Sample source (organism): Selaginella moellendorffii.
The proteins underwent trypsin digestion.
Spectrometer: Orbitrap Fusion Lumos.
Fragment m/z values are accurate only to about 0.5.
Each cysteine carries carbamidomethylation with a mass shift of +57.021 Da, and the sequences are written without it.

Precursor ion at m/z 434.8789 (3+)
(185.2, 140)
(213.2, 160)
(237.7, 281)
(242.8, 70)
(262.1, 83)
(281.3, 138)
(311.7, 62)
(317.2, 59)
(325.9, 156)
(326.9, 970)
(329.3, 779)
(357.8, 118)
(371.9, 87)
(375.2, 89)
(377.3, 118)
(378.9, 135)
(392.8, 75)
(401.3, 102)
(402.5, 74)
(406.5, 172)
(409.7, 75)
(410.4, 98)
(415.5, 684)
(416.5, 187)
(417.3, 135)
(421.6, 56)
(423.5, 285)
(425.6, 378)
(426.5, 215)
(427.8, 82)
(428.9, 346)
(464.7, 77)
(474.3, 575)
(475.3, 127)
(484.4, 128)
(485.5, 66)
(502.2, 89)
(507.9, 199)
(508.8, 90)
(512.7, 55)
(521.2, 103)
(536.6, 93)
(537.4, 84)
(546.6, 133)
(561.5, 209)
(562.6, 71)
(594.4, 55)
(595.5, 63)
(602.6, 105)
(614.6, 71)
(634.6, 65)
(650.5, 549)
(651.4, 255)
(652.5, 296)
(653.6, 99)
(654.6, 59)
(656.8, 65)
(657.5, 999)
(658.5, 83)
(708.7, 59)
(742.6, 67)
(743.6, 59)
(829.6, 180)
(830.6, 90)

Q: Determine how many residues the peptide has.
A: Peptide length = 11 residues.

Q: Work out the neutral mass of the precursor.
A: M = (m/z − 1.00728) × 3 = 1301.615 Da.

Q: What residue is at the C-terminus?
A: R = arginine.

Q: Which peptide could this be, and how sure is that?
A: VNHPFFSPDSR
Chance of being right: 0.99

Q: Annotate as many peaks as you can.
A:
m/z 262.1: y2 +SR
m/z 377.3: y3 +D
m/z 474.3: y4 +P
m/z 561.5: y5 +S
m/z 281.3: y5²⁺
m/z 708.7: y6 +F
m/z 602.6: y10²⁺
m/z 595.5: b5
m/z 742.6: b6 +F
m/z 371.9: b6²⁺
m/z 829.6: b7 +S
m/z 415.5: b7²⁺
m/z 406.5: b7-H2O²⁺
m/z 475.3: y4 13C
m/z 562.6: y5 13C
m/z 830.6: b7 13C